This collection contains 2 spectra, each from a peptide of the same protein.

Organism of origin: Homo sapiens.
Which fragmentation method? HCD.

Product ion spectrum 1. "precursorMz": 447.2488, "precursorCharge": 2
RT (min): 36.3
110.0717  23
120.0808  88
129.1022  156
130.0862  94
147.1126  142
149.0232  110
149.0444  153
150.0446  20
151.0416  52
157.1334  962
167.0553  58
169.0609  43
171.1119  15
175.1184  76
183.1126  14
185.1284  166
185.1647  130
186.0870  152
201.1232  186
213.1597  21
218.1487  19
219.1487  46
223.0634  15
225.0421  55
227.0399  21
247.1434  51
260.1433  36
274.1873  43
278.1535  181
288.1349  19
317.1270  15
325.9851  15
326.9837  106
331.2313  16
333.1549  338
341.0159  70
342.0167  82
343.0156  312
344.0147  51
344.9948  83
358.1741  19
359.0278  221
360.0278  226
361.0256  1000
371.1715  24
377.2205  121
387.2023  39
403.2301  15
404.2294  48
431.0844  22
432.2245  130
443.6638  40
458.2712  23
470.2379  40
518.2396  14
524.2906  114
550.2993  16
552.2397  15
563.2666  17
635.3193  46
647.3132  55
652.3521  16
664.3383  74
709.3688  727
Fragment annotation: 147.11 y1 +K; 278.15 y2 +M; 377.22 y3 +V; 524.29 y4 +F; 652.35 y5 +Q; 709.37 y6 +G; 185.13 b2 +AL; 129.10 y1-H2O; 130.09 y1-NH3; 260.14 y2-H2O; 635.32 y5-NH3; 157.13 a2; 333.15 int. GQF; 432.22 int. GQFV; 120.08 immonium F
Ranked matches: {"ALGQFVMK": "99%"}

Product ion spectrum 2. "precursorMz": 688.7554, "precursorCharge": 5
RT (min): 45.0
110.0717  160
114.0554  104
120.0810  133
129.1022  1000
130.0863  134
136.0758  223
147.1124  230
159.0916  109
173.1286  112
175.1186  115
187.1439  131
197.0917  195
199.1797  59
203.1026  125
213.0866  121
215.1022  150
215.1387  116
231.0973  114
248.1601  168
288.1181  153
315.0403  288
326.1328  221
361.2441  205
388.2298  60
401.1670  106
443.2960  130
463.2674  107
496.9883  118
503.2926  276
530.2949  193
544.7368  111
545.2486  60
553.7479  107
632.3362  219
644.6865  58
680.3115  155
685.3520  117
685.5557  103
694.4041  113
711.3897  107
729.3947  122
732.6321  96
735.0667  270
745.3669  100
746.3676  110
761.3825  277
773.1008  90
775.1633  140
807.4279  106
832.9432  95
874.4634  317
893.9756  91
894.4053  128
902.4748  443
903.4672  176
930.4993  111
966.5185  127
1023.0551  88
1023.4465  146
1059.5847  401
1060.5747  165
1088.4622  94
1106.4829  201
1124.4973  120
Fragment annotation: 147.11 y1 +K; 503.29 y4 +ERA; 632.34 y5 +E; 761.38 y6 +E; 874.46 y7 +L; 1059.58 y9 +GK; 530.29 y9²⁺; 694.40 y12²⁺ +SLK; 463.27 y12³⁺; 902.47 y16²⁺; 966.52 y17²⁺ +K; 644.69 y17³⁺; 1023.06 y18²⁺ +L; 711.39 y19³⁺ +S; 735.07 y20³⁺ +A; 930.50 y25³⁺; 114.06 b1 +[+42.0106]-A; 215.10 b2 +T; 401.17 b4 +EG; 894.41 b8; 1023.45 b9 +E; 1124.50 b10 +T; 129.10 y1-H2O; 130.09 y1-NH3; 893.98 y16-NH3²⁺; 197.09 b2-H2O; 326.13 b3-H2O; 1106.48 b10-H2O; 553.75 b10-H2O²⁺; 685.35 prec-NH3⁵⁺; 187.14 int. TL-CO; 203.10 int. TE-CO; 213.09 int. TE-H2O; 215.14 int. TL; 231.10 int. TE; 288.12 int. TEG; 110.07 immonium H; 685.56 prec-NH3⁵⁺ iso1
Ranked matches: {"[+42.0106]-ATEGLHENETLASLKSEAESLKGKLEEERAK": "99%"}

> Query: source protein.
Guanine nucleotide-binding protein subunit beta-5 (GNB5, O14775).

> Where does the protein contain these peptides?
ATEGLHENETLASLKSEAESLKGKLEEERAK (44-74), ALGQFVMK (89-96).

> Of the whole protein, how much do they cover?
That is 39 of 395 residues, so 10%.